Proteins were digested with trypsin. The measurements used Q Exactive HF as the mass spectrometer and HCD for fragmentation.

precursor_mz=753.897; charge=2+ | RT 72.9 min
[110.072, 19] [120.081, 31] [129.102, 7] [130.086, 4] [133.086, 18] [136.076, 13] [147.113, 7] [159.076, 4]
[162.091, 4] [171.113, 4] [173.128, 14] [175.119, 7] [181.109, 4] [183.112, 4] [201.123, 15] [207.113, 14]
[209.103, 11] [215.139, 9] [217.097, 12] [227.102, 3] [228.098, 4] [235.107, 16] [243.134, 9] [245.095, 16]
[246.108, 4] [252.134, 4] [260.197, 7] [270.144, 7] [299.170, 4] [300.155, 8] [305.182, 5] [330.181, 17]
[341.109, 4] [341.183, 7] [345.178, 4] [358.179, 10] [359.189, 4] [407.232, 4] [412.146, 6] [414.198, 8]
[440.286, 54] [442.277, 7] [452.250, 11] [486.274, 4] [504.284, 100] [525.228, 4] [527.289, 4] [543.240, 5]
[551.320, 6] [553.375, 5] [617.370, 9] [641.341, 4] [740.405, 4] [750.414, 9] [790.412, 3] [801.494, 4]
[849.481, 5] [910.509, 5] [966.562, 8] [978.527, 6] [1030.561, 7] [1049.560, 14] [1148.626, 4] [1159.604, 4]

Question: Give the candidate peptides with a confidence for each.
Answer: FSLEGGDALIPM[Oxidation]LK, probability 0.99

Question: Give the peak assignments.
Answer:
- imm F, 120.081
- y1-H2O, 129.102
- y1-NH3, 130.086
- y1, 147.113
- a2, 207.113
- b2-H2O, 217.097
- b2, 235.107
- y2, 260.197
- int. LEG, 300.155
- b3-H2O, 330.181
- int. IPM[Oxidation], 358.179
- y3, 407.232
- y4-CH4SO, 440.286
- y4-H2O, 486.274
- y4, 504.284
- y5-CH4SO, 553.375
- y5, 617.370
- y7, 801.494
- y10-CH4SO, 966.562
- y10, 1030.561
- y11, 1159.604

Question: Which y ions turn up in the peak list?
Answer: y1, y2, y3, y4, y5, y7, y10 and y11.